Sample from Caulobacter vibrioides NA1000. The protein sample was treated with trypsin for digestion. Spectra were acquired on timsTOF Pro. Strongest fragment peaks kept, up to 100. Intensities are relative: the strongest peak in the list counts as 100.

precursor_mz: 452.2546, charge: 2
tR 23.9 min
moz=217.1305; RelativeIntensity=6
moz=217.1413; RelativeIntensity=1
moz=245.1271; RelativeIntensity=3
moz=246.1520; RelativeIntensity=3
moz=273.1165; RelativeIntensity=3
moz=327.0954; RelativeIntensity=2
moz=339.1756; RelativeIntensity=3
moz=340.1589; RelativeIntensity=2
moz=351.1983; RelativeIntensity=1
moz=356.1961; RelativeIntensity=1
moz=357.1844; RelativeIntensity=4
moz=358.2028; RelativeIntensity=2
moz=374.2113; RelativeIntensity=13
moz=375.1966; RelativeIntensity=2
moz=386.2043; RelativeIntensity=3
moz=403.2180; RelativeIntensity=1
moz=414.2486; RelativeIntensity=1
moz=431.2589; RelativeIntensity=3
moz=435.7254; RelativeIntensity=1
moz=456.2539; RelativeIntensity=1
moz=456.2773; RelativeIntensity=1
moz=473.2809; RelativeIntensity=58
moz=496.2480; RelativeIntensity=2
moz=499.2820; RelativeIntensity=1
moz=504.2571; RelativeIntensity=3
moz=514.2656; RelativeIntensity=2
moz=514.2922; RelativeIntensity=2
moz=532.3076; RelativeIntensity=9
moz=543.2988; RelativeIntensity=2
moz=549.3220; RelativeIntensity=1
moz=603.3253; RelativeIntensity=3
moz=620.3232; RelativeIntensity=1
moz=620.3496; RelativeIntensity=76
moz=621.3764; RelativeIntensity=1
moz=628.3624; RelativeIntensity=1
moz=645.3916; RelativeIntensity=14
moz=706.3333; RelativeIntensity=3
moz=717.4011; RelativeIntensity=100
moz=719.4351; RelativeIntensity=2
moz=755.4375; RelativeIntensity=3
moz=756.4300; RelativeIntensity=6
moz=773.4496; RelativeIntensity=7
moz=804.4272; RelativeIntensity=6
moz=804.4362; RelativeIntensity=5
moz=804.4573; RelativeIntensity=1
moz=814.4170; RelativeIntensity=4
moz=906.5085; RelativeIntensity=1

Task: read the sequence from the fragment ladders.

The precursor, m/z 452.2546 with charge state 2+, has neutral mass 902.495 Da.

y series | from C-terminus | start H2O + H+ (19.018):
y2 246.1520: +227.1342 = a gap that may be A + R, or L/I + N, or Q + V (this step gives no order)
y3 374.2113: +128.0593 = Q
y4 473.2809: +99.0696 = V
y5 620.3496: +147.0687 = F
y6 717.4011: +97.0515 = P
y7 804.4362: +87.0351 = S
How far from the last y ion to MH+? 99.07 = V

That gives VSPFVQ<227.1342>; these steps do not settle the rest.

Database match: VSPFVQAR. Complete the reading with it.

- AR: calculated 227.138, observed 227.1342
The whole peptide comes to 902.497 Da, against 902.495 measured.

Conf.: 99%
Ions assigned:
217.1305	internal PF-CO
245.1271	internal PF
246.1520	y2
357.1844	y3-NH3
374.2113	y3
456.2539	y4-NH3
473.2809	y4
603.3253	y5-NH3
620.3496	y5
717.4011	y6
804.4362	y7
Probably co-isolated: MQITGNLK [z=2] - y4 431.2589, y5 532.3076, y6 645.3916, y7 773.4496